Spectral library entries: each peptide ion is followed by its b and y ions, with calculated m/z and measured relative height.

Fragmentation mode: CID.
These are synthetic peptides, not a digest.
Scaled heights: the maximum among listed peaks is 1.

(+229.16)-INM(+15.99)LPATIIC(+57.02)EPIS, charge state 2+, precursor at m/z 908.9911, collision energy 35
316.187   0.42 = y3
343.254   0.17 = b1
445.229   0.17 = y4
457.297   0.03 = b2
604.333   0.06 = b3
605.260   0.33 = y5
717.417   0.47 = b4
718.344   0.78 = y6
814.469   0.11 = b5
831.428   0.19 = y7
885.507   0.22 = b6
932.476   0.08 = y8
986.554   0.25 = b7
1099.638   1.00 = b8
1100.566   0.89 = y10
1212.722   0.69 = b9
1213.650   0.64 = y11
1372.753   0.22 = b10
1474.728   0.22 = y13
1501.796   0.83 = b11

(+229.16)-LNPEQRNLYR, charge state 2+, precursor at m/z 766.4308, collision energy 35
338.182   0.03 = y2
343.254   0.30 = b1
425.238   0.06 = y6²⁺
451.266   0.06 = y3
457.297   0.52 = b2
484.280   0.06 = b6²⁺
538.286   0.13 = y8²⁺
541.301   0.11 = b7²⁺
554.350   0.06 = b3
565.309   0.22 = y4
595.307   0.13 = y9²⁺
597.843   0.22 = b8²⁺
679.375   0.35 = b9²⁺
683.393   1.00 = b4
721.410   0.10 = y5
811.451   0.08 = b5
849.469   0.65 = y6
967.552   0.16 = b6
1075.564   0.24 = y8
1081.595   0.03 = b7
1189.607   0.08 = y9
1194.679   0.11 = b8
1357.743   0.60 = b9

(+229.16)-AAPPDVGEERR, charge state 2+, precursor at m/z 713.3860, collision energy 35
301.207   0.07 = b1
331.220   0.04 = y2
372.244   0.16 = b2
373.201   0.03 = y6²⁺
460.263   0.04 = y3
469.297   0.01 = b3
527.767   0.04 = y9²⁺
563.286   0.02 = y10²⁺
589.305   0.07 = y4
626.330   0.12 = b10²⁺
646.327   0.01 = y5
681.377   1.00 = b5
745.395   0.43 = y6
780.445   0.02 = b6
957.475   0.01 = y8
966.509   0.08 = b8
1054.528   0.08 = y9
1095.552   0.09 = b9
1125.565   0.02 = y10
1251.653   0.19 = b10

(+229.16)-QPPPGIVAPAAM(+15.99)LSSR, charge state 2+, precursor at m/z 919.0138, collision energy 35
358.229   0.35 = b1
455.282   0.04 = b2
462.267   0.04 = y4
643.350   0.06 = y13²⁺
691.877   0.25 = y14²⁺
740.403   1.00 = y15²⁺
819.493   0.04 = b6
848.429   0.12 = y8
989.598   0.06 = b8
1018.535   0.08 = y10
1285.693   0.10 = y13
1382.746   0.06 = y14
1479.799   0.48 = y15